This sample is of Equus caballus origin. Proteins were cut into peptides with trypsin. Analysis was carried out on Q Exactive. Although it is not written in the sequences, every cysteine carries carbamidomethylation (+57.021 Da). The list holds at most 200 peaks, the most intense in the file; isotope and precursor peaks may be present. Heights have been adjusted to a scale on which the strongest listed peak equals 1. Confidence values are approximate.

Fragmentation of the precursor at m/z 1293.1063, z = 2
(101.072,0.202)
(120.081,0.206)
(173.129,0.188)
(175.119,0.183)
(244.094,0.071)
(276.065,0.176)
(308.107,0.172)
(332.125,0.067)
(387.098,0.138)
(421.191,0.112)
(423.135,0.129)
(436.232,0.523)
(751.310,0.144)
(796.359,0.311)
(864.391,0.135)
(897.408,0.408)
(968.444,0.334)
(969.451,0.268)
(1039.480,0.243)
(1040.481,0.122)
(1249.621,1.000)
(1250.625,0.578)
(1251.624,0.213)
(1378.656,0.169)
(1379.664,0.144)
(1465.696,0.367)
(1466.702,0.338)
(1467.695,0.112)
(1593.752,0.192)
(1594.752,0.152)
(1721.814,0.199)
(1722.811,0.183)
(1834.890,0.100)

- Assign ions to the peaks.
  175.12: y1, 436.23: y3, 796.36: y7, 897.41: y8, 968.44: y9, 1039.48: y10, 1249.62: y12, 1378.66: y13, 1465.70: y14, 1593.75: y15, 1721.81: y16, 1834.89: y17, 751.31: b6, 864.39: b7, 173.13: a2, 244.09: internal QD, 276.07: internal DC, 308.11: internal CF, 421.19: internal CFL, 423.14: internal DCF, 101.07: Imm-Q, 120.08: Imm-F, 969.45: y9 iso1, 1040.48: y10 iso1, 1250.63: y12 iso1, 1251.62: y12 iso2, 1379.66: y13 iso1, 1466.70: y14 iso1, 1467.70: y14 iso2, 1594.75: y15 iso1, 1722.81: y16 iso1

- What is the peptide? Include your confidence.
  SLQDCFLQQSEPLAATSTGDFNR (prob. 0.99)

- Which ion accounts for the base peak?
  The peak at m/z 1249.621 comes from y12, that is, the last 12 residues (PLAATSTGDFNR), charge 1+.

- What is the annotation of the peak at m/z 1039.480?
  The ion y10 accounts for m/z 1039.480: the last 10 residues (AATSTGDFNR), charge 1+.

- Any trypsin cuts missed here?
  Missed sites: 0.